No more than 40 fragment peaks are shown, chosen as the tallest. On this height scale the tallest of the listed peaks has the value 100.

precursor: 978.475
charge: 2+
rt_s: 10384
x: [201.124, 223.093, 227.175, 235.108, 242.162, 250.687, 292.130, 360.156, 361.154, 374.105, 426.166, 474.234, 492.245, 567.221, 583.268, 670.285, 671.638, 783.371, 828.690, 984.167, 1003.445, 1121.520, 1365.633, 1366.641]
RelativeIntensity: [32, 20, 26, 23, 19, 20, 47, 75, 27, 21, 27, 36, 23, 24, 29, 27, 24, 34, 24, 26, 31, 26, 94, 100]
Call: SLYAGVPFDYFLYDSAK (fairly confident)
PTMs: none | Chemical formula: C95H130N18O27 | Monoisotopic mass: 1954.9353 Da | Backbone bonds with an ion: 5 of 16 | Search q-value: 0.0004 | Source protein: Type III restriction system endonuclease (res, Q8KDY3) | Protein positions: 146-162 | Protein's organism: Chlorobaculum tepidum
Fragment assignments: 1366.641 y11 13C, 1365.633 y11, 360.156 int PFD, 292.130 int YAG, 474.234 b5-18, 783.371 int PFDYFL, 201.124 b2, 583.268 y5, 426.166 int FDY, 670.285 int PFDYF, 1121.520 y9, 492.245 b5

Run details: Material from Chlorobaculum tepidum TLS was analysed. The sample: material: whole cell lysate; time: 40 hours post incubation. Peptides were produced with trypsin as the protease. The spectra were recorded with HCD fragmentation.